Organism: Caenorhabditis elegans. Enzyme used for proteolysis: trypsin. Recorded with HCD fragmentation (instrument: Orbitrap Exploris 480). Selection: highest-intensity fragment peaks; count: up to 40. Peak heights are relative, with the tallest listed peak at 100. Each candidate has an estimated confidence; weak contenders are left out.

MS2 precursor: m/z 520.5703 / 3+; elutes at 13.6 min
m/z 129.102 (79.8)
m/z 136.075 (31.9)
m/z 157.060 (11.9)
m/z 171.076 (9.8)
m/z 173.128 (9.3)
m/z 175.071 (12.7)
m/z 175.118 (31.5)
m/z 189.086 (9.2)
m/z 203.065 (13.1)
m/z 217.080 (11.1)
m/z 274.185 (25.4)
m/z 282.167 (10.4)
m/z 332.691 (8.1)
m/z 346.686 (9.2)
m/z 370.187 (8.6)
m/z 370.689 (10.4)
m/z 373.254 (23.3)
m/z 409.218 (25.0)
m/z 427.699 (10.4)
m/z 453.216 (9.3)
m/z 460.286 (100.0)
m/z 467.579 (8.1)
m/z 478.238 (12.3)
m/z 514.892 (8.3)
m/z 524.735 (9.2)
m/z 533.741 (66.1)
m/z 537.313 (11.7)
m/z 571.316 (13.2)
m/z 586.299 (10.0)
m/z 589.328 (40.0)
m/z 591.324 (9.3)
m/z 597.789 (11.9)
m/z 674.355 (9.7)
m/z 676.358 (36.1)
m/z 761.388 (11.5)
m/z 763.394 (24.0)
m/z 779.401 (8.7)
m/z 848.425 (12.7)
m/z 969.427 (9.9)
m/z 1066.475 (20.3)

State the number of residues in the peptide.
13 residues.

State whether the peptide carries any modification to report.
None to report.

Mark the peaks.
175.118 → y1 +R
409.218 → y3 +SF
537.313 → y4 +K
370.187 → y6^2 +SD
427.699 → y7^2 +D
969.427 → y8 +D
1066.475 → y9 +P
533.741 → y9^2
597.789 → y10^2 +K
453.216 → y11^3 +Y
203.065 → b2 +SD
524.735 → y9-H2O^2
175.071 → a2
514.892 → p-NH3^3
136.075 → imm Y

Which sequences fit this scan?
SDYKPDDSDKSFR
Confidence: 0.99